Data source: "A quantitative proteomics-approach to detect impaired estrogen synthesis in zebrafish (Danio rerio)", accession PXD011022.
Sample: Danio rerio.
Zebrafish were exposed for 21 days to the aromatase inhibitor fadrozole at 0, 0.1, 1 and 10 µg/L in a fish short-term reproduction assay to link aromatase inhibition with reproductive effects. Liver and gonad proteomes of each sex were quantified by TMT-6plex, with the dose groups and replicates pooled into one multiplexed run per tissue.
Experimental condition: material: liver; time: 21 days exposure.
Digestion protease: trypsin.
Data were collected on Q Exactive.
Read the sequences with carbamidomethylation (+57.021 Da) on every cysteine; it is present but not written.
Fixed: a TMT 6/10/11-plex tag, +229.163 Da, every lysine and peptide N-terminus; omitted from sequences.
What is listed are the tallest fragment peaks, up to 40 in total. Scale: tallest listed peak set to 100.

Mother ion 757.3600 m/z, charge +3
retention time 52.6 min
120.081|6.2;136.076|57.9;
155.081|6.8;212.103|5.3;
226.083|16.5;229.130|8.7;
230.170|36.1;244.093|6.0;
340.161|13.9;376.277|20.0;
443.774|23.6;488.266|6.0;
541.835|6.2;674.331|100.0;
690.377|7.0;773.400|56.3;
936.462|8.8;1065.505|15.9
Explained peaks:
b3 +SGN 488.27
b5 +AD 674.33
b6 +V 773.40
b7 +Y 936.46
b8 +E 1065.51
internal PG 155.08
internal PGG 212.10
internal EN-H2O 226.08
internal EN 244.09
internal PGGQ 340.16
imm(Y) 136.08
intact tag 230.17
Proposed peptide: SGNADVYENEIPGGQYTNL
ID confidence: probable
Modifications: only the fixed ones
Calculated mass: 2269.0702 Da
Matched intensity: 82%
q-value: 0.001
Measured neutral mass: 2269.058 Da
Cleavage: one end was not made by the enzyme